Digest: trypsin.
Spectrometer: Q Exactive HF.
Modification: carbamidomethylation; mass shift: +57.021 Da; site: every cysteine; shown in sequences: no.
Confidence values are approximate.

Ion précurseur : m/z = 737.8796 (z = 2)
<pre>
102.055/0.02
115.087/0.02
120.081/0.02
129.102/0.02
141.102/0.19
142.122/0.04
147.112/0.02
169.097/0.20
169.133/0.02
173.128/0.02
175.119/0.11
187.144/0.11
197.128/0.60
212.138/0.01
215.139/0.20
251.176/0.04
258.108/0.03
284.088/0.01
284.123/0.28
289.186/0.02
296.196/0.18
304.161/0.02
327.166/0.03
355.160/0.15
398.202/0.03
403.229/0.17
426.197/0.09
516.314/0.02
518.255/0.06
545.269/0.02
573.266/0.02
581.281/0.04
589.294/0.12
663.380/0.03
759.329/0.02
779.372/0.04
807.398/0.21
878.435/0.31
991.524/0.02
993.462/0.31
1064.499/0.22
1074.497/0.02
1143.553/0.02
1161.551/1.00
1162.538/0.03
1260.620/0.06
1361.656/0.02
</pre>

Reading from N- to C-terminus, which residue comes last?
Arginine, R.

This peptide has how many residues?
14 residues.

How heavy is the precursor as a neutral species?
A neutral mass of 1473.745 Da follows from (m/z − 1.00728) × 2.

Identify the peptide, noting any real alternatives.
ITVPADAAFADVER - 99%

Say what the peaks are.
immonium E 102.055, immonium F 120.081, int PA-CO 141.102, int PA 169.097, y1+ 175.119, a2+ 187.144, b2-H2O+ 197.128, b2+ 215.139, int ADA 258.108, int PAD 284.123, b3-H2O+ 296.196, y2+ 304.161, int PADA 355.160, y3+ 403.229, int PADAA 426.197, y4+ 518.255, int PADAAF 573.266, y11++ 581.281, y5+ 589.294, y7+ 807.398, y8+ 878.435, y9+ 993.462, y10+ 1064.499, y11+ 1161.551, y12+ 1260.620, y13+ 1361.656
Likely also present: LGEHNIDVLEGNEQFINAAK (3+, m/z 737.71): y1+ 147.112, y3+ 289.186, y5+ 516.314, y6+ 663.380, b7+ 779.372, b9+ 991.524